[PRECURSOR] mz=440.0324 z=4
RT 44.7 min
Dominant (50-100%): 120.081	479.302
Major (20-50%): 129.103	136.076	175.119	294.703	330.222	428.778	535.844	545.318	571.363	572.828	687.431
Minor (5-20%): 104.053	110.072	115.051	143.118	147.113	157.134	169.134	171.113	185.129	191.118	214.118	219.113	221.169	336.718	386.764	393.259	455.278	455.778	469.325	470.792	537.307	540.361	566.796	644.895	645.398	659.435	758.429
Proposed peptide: RKIAFAITAIKGVGRR
ID confidence: 99%
Modifications: none
Molecular formula: C79H141N27O18
Intensity explained: 57%
Measured neutral mass: 1756.100 Da
Residues the ladder does not order: R1-A4, K11-R15
Fragment annotation: imm. F at 120.081 | int. IA-CO at 157.134 | y1 at 175.119 | int. IA at 185.129 | int. AF-CO at 191.118 | int. GVG at 214.118 | int. AF at 219.113 | y6++ at 336.718 | y7++ at 393.259 | y8++ at 428.778 | b4 at 469.325 | y9-NH3++ at 470.792 | y9++ at 479.302 | y10++ at 535.844 | y11++ at 571.363 | y12++ at 644.895 | y12++ isotope at 645.398 | a6 at 659.435 | b6 at 687.431

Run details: The sample was obtained from Homo sapiens. Experimental condition: extract: K-GG peptide immunoprecipitation. Proteins were proteolysed with trypsin. The peptide ions were fragmented by HCD.